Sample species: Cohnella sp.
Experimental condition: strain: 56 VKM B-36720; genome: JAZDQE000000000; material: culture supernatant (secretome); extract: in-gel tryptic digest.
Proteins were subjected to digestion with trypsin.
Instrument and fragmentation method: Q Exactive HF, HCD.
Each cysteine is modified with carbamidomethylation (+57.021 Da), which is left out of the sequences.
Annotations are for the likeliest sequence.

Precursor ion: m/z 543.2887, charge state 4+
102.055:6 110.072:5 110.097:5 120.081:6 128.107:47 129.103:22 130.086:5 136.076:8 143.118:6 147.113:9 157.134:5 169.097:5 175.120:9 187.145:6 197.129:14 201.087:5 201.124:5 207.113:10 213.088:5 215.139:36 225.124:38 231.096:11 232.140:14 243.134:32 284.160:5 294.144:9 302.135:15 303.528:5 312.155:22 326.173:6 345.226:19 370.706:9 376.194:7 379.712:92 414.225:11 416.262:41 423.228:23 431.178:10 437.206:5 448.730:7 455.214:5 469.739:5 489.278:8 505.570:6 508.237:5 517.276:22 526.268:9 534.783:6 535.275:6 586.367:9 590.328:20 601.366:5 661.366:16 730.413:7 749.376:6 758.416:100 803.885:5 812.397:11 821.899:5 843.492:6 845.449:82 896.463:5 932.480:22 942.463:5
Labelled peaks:
  416.262 y4
  345.226 y3
  232.140 y2
  414.225 y9-NH3++
  231.096 b2
  812.397 b16-H2O++
  175.120 y1
  586.367 y6
  136.076 Y immonium
  730.413 y8
  102.055 a1
  749.376 b14++
  213.088 b2-H2O
  110.072 H immonium
Peptide: ETGAKPEYVHTLNGSGLALGR
Match confidence: 90%
PTMs: none; Share of listed intensity explained: 17%; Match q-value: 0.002; Stretches of unproven order: E1-T2, G3-N13, G16-L17